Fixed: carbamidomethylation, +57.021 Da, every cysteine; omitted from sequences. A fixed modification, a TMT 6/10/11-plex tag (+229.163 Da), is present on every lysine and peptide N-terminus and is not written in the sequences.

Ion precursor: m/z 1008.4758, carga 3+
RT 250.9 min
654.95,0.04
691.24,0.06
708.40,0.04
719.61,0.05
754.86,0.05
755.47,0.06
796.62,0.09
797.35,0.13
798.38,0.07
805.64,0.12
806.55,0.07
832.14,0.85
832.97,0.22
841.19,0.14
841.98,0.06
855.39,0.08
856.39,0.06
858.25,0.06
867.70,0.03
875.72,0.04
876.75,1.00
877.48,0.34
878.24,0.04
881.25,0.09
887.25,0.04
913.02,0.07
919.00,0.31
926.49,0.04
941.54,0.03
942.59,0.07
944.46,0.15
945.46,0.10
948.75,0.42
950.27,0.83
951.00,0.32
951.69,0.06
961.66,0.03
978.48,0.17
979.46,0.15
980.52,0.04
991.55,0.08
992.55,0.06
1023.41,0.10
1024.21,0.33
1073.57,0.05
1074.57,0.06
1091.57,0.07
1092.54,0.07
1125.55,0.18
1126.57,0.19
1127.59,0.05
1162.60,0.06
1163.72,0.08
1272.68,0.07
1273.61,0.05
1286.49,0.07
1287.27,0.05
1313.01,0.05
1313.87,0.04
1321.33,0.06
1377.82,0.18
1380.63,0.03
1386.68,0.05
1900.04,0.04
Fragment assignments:
y8	881.25
y9	978.48
y10	1125.55
y11	1272.68
b7	991.55
b10	1380.63
b13^2	805.64
b14^2	841.19
b15^2	876.75
b16^2	950.27
b17^2	1023.41
b13-H2O^2	796.62
b14-H2O^2	832.14
b7 13C	992.55
y11 13C	1273.61
Interpretation: ATIANMCPEYGATAAFFPVDDVSIAY
Match probability: 0.60
Neutral mass: 3022.406 Da

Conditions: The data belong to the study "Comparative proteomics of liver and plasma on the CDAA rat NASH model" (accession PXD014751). Sample source (organism): Rattus norvegicus. Sample conditions: strain: Han Wistar (RjHan:WI); time: 12 weeks on diet; diet: CDAA and CSAA animals mixed in one TMT plex. The digesting enzyme was trypsin. The spectra come from Orbitrap Fusion Lumos, and fragmentation was by CID. MS2 resolution: low (0.5 m/z tolerance).